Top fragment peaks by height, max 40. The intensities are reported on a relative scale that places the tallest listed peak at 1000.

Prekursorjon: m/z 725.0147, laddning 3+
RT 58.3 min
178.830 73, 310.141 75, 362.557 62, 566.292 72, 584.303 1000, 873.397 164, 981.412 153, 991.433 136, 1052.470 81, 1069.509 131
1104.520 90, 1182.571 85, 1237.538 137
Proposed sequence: TEKEAAGEGPVLYEDPPDQK (toss-up, 60%)
Observed mass: 2172.022 Da
Annotation:
178.830 73 (none), 310.141 75 (internal DPP), 362.557 62 (none), 566.292 72 (y5-H2O+), 584.303 1000 (y5+), 873.397 164 (b9+), 981.412 153 (none), 991.433 136 (y8+), 1052.470 81 (b11-NH3+), 1069.509 131 (b11+)
1104.520 90 (y9+), 1182.571 85 (none), 1237.538 137 (none)

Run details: The sample was prepared from Mus musculus. Peptides were produced with trypsin as the protease. Tandem mass spectra were obtained on Orbitrap Exploris 480 by means of HCD fragmentation.